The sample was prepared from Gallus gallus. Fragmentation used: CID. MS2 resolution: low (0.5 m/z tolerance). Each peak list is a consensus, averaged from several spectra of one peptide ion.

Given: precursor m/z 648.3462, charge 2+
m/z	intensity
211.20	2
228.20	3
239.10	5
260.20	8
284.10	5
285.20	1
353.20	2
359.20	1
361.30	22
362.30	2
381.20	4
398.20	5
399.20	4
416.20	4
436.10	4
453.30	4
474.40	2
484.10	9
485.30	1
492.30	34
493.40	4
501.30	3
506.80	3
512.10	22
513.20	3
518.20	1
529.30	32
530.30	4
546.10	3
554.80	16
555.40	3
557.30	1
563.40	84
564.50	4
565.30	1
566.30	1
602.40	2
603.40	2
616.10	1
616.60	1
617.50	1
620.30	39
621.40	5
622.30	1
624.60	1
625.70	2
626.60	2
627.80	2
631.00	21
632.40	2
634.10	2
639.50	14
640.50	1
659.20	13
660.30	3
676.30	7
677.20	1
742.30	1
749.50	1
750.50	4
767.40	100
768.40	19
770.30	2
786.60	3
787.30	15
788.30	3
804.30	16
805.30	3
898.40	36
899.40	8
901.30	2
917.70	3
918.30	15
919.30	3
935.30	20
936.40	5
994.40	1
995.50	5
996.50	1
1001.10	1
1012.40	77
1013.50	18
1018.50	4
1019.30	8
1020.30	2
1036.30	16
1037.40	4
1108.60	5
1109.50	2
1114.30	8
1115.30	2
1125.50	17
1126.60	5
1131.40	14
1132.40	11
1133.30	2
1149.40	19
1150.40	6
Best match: GILNMFQMTIK
How sure: 0.99
Other candidates: -
Mods: none | Matched intensity: 83% | Bonds covered: 9 of 10 | Protein match: Vitellogenin-2 (VTG2, P02845) | Protein positions: 135-145 | Taxon: Gallus gallus | Residues the ladder does not order: G1-I2
Fragment assignments:
767.40: y6+
563.40: y9++
1012.40: y8+
620.30: y5+
898.40: y7+
492.30: y4+
529.30: b5+
361.30: y3+
512.10: b5-NH3+
935.30: b8+
1149.40: b10+
768.40: y6+ isotope
1013.50: y8+ isotope
1125.50: y9+
804.30: b7+
1036.30: b9+
918.30: b8-NH3+
787.30: b7-NH3+
639.50: p-H2O++
1131.40: b10-H2O+
659.20: b6-NH3+
1132.40: b10-H2O+ isotope
899.40: y7+ isotope
260.20: y2+
1019.30: b9-NH3+
676.30: b6+
1150.40: b10+ isotope
284.10: b3+
621.40: y5+ isotope
1126.60: y9+ isotope
398.20: b4+
936.40: b8+ isotope
995.50: y8-NH3+
1037.40: b9+ isotope
1018.50: b9-H2O+
381.20: b4-NH3+
530.30: b5+ isotope
493.40: y4+ isotope
805.30: b7+ isotope
919.30: b8-NH3+ isotope
506.80: y8++
788.30: b7-NH3+ isotope
513.20: b5-NH3+ isotope
660.30: b6-NH3+ isotope
1020.30: b9-NH3+ isotope
362.30: y3+ isotope
677.20: b6+ isotope
996.50: y8-NH3+ isotope